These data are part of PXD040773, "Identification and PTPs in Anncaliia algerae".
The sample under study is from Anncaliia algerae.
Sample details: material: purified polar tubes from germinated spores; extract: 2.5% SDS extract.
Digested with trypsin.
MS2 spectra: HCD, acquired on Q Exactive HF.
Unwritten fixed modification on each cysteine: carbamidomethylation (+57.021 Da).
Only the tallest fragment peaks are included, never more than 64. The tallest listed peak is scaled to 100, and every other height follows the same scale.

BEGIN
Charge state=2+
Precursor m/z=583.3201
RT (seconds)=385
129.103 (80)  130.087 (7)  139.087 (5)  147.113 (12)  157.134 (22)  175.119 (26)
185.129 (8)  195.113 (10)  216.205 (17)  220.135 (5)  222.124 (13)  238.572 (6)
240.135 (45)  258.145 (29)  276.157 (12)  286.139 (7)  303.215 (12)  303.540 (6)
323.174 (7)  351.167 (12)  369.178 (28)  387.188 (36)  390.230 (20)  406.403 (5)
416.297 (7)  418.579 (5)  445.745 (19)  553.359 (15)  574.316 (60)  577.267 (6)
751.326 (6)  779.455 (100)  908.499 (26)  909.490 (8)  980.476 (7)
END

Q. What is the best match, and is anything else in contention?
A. EKEPEHIKR (0.99)

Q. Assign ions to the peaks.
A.
175.12	y1
240.14	b2-18
258.15	b2
303.22	y2
369.18	b3-18
387.19	b3
390.23	y6^2
416.30	y3
445.75	y7-18^2
553.36	y4
574.32	prec-18^2
779.46	y6
908.50	y7

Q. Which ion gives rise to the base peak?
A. Peak m/z 779.455 -> y6: the last 6 residues (PEHIKR), charge 1+.

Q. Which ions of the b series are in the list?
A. b2 and b3.

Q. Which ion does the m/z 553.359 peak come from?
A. You are looking at y4 at m/z 553.359, which corresponds to the last 4 residues (HIKR), charge 1+.